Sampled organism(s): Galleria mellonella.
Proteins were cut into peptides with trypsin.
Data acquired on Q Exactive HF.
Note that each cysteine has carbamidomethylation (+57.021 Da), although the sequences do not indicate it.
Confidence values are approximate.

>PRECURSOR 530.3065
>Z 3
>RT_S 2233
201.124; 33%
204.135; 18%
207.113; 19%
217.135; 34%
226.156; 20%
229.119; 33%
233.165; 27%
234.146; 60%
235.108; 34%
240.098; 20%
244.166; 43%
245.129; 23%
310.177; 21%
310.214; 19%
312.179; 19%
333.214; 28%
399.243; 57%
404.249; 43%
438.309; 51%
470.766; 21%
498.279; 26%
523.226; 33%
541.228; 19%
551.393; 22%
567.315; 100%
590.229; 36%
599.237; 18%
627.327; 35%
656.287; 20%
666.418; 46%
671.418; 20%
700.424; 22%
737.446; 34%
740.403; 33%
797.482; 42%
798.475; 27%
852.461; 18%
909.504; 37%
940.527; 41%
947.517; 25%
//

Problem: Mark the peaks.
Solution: 226.156 b2; 234.146 y2; 310.214 internal PLV; 333.214 y3; 404.249 y4; 438.309 b4; 551.393 b5; 567.315 y5; 666.418 b6; 909.504 b9

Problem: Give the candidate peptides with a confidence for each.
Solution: KPLVIDADGLYAVSK (prob. 99%)

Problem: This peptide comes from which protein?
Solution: ATP-dependent (S)-NAD(P)H-hydrate dehydratase (LOC113521864, A0A6J3C1R1), residues 174 to 188.